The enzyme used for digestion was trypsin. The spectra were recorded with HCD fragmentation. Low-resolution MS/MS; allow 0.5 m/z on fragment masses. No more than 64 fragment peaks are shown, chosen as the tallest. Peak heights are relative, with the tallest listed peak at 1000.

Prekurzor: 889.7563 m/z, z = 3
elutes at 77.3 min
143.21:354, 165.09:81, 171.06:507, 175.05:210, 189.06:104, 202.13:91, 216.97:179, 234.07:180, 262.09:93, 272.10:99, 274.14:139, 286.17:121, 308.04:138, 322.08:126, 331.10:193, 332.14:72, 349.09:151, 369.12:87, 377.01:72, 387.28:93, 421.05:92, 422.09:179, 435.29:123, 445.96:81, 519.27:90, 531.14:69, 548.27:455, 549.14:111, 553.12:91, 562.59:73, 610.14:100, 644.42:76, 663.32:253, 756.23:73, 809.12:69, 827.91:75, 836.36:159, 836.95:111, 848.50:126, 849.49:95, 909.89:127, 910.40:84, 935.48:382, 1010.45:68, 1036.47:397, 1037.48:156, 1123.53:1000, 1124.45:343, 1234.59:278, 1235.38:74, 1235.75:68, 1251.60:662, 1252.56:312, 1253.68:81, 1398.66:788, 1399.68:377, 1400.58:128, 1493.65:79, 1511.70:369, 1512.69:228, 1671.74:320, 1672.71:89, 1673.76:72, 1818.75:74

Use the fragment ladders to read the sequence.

The precursor ion (m/z 889.7563, charge 3+) has a neutral mass of 2666.247 Da.

y series read C-terminus first; origin at water plus a proton (19.018):
y1 175.05: +156.03 = R
y2 322.08: +147.03 = F
y3 435.29: +113.21 = L/I
y4 548.27: +112.98 = L/I
y5 663.32: +115.05 = D
y6 848.50: +185.18 = K(+57.02)
y7 935.48: +86.98 = S
y8 1036.47: +100.99 = T
y9 1123.53: +87.06 = S
y10 1251.60: +128.07 = K/Q
y11 1398.66: +147.06 = F
y12 1511.70: +113.04 = L/I
y13 1671.74: +160.04 = C(+57.02)
y14 1818.75: +147.01 = F
Subtracting the last y ion from MH+: 848.50 = a gap (residues unknown)

b ladder (N-terminus first), start = proton (1.007):
b2 171.06: +170.05 = a gap that fits A + V, or G + L/I (order open)
b3 272.10: +101.04 = T

Joining the ladders at b 272.10 and y 1818.75: 577.41 = a gap (residues unknown)

Result: <170.05>T<577.41>FC[+57.0215]LF(K/Q)STSK[+57.0215]DLLFR, incomplete where a mass is shown. L is written for L/I.

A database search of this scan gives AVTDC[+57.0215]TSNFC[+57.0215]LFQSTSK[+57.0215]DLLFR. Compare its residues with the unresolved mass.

AV accounts for the 170.05 gap (calc. 170.106).
DC[+57.0215]TSN accounts for the 577.41 gap (calc. 577.180).
Its calculated mass is 2666.247 Da, and the precursor gives 2666.247.

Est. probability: 0.85
Next best: AVTDC[+57.0215]TSNFC[+57.0215]LFQSTSKD[+57.0215]LLFR - 0.05
Ion assignments (top candidate):
175.05,y1
322.08,y2
435.29,y3
548.27,y4
663.32,y5
848.50,y6
935.48,y7
1036.47,y8
1123.53,y9
562.59,y9 2+
1251.60,y10
1398.66,y11
1511.70,y12
756.23,y12 2+
1671.74,y13
836.36,y13 2+
1818.75,y14
909.89,y14 2+
1010.45,y16 2+
171.06,b2
272.10,b3
274.14,b5 2+
531.14,y4-NH3
1234.59,y10-NH3
1493.65,y12-H2O
369.12,b4-H2O
143.21,a2
519.27,y8 2+ or a5
549.14,y4 isotope
1037.48,y8 isotope
1124.45,y9 isotope
1252.56,y10 isotope
1399.68,y11 isotope
1512.69,y12 isotope
1672.71,y13 isotope